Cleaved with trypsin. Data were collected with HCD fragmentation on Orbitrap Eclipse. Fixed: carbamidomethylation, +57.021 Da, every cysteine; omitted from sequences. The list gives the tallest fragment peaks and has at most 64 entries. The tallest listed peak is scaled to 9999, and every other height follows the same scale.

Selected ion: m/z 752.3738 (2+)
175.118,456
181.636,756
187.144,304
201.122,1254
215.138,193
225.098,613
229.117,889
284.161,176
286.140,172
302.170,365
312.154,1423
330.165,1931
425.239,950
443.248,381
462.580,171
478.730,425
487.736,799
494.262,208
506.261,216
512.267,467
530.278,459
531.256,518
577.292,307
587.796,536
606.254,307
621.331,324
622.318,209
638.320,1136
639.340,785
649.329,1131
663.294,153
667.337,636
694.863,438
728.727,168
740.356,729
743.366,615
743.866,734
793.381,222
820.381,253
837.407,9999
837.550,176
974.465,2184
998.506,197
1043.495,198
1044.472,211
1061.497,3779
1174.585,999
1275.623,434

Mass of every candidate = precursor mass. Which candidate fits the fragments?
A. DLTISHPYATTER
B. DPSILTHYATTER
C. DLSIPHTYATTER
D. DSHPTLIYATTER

Best fit: A

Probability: 0.99
Peak labels: 175.12 = y1, 187.14 = internal LT-CO, 201.12 = a2, 215.14 = internal LT, 225.10 = internal SH, 229.12 = b2, 302.17 = a3, 312.15 = b3-H2O, 330.17 = b3, 425.24 = b4-H2O, 443.25 = b4, 478.73 = y8-H2O++, 487.74 = y8++, 506.26 = y4, 512.27 = b5-H2O, 530.28 = b5, 531.26 = y9++, 577.29 = y5, 587.80 = y10++, 638.32 = y11++, 639.34 = a6, 649.33 = b6-H2O, 663.29 = internal PYATTE, 667.34 = b6, 694.86 = y12++, 740.36 = y6, 743.37 = precursor-H2O++, 743.87 = precursor-NH3++, 820.38 = y7-NH3, 837.41 = y7, 974.47 = y8, 998.51 = b9, 1043.50 = y9-H2O, 1044.47 = y9-NH3, 1061.50 = y9, 1174.59 = y10, 1275.62 = y11